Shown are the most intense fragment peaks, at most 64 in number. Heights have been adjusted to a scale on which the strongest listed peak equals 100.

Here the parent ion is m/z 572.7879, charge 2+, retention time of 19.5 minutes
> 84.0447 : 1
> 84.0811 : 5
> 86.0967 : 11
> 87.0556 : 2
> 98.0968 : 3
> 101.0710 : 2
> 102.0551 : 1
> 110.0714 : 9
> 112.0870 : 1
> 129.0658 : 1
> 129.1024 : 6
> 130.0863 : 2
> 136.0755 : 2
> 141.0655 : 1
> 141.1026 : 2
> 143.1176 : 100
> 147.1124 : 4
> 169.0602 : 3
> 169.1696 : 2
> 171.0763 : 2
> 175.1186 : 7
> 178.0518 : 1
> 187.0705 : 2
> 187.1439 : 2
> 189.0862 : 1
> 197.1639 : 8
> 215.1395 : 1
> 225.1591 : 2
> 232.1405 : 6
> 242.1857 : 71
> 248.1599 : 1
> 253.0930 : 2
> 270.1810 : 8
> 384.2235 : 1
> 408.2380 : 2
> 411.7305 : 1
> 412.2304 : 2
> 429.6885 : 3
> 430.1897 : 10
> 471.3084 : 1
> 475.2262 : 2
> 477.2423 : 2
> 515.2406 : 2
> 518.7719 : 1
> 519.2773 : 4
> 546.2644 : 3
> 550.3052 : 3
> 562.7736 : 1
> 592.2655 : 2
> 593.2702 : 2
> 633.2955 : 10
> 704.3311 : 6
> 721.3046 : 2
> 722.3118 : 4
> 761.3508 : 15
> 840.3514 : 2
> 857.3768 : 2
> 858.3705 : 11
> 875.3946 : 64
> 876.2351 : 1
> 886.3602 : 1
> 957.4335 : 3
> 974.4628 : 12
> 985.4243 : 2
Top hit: [Carbamidomethyl]-LVNGASANEGR
Confidence: highly likely, 85%
Next best: another sequence or form - less likely, 15%
Modifications: carbamidomethylation on the N-terminus; Mass error: -1.7 ppm; Cleavages seen: 9 of 10; Measured neutral mass: 1143.561 Da
Ion assignments:
- 84.04: E-H2O immonium
- 86.10: L/I immonium
- 87.06: N immonium
- 101.07: GA-CO internal
- 102.06: E immonium
- 112.09: R-NH3 immonium
- 129.07: GA internal
- 143.12: a1
- 169.06: EG-H2O internal
- 175.12: y1
- 187.07: EG internal
- 232.14: y2
- 242.19: a2
- 270.18: b2
- 384.22: b3
- 429.69: y9-NH3²⁺
- 475.23: y4
- 546.26: y5
- 633.30: y6
- 704.33: y7
- 761.35: y8
- 857.38: y9-H2O
- 858.37: y9-NH3
- 875.39: y9
- 957.43: y10-NH3
- 974.46: y10

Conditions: Digestion enzyme: trypsin. Instrument = Q Exactive; fragmentation = HCD.